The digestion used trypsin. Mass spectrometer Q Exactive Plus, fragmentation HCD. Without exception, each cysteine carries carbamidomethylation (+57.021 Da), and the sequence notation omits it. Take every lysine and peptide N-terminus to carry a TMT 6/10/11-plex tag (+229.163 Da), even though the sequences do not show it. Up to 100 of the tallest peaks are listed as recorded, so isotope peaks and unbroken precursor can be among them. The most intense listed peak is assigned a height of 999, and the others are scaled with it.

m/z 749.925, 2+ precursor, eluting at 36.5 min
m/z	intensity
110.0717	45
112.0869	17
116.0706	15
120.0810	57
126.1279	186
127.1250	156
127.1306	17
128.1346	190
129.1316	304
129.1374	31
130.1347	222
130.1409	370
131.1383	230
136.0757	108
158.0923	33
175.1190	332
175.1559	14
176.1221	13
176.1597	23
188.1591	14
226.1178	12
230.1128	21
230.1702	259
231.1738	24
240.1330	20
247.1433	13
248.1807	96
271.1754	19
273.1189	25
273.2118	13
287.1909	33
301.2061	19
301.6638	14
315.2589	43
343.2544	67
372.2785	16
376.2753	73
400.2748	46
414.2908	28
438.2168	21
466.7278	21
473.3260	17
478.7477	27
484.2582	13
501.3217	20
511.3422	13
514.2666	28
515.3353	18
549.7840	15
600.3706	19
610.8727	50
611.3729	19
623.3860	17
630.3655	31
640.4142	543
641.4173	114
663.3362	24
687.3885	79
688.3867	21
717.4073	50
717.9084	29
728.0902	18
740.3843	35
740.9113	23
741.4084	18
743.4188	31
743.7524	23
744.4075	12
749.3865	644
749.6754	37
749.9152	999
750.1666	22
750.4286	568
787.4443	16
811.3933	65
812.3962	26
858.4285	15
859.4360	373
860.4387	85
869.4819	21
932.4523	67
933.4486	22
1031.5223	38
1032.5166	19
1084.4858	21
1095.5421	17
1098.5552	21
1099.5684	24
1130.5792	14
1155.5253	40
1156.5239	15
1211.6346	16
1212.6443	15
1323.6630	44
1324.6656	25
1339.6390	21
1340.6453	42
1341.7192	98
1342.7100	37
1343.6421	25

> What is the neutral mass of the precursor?
1497.835 Da, found by subtracting 1.00728 from the m/z and multiplying the difference by 2.

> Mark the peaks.
| m/z | ion |
|---|---|
| 640.4142 | y6 |
| 859.4360 | b6 |
| 130.1409 | reporter |
| 175.1190 | y1 |
| 129.1316 | reporter |
| 230.1702 | cleaved tag |
| 131.1383 | reporter |
| 130.1347 | reporter |
| 128.1346 | reporter |
| 126.1279 | reporter |
| 127.1250 | reporter |
| 641.4173 | y6 M+1 |
| 860.4387 | b6 M+1 |
| 400.2748 | b2 |
| 287.1909 | b1 |
| 158.0923 | y1-17 |
| 129.1374 | reporter |
| 630.3655 | b4 |
| 1099.5684 | y10 |
| 231.1738 | cleaved tag M+1 |
| 740.9113 | parent-18(2+) |
| 1098.5552 | b9 |
| 869.4819 | y8 |
| 240.1330 | int(PAA) |
| 501.3217 | b3 |
| 271.1754 | y2-17 |
| 741.4084 | parent-18(2+) M+1 |
| 127.1306 | reporter |
| 112.0869 | imm R-17 |
| 623.3860 | y6-17 |
| 473.3260 | a3 |
| 372.2785 | a2 |
| 1211.6346 | b10 |
| 1212.6443 | b10 M+1 |
| 176.1221 | y1 M+1 |
| 744.4075 | b5 |

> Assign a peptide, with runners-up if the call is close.
GLTENDPAAILR
Est. probability: 99%

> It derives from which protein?
Uncharacterized protein (E8L03_09995, A0ABX6NGH8), residues 454 to 465 (other genes whose proteins hold it: 1).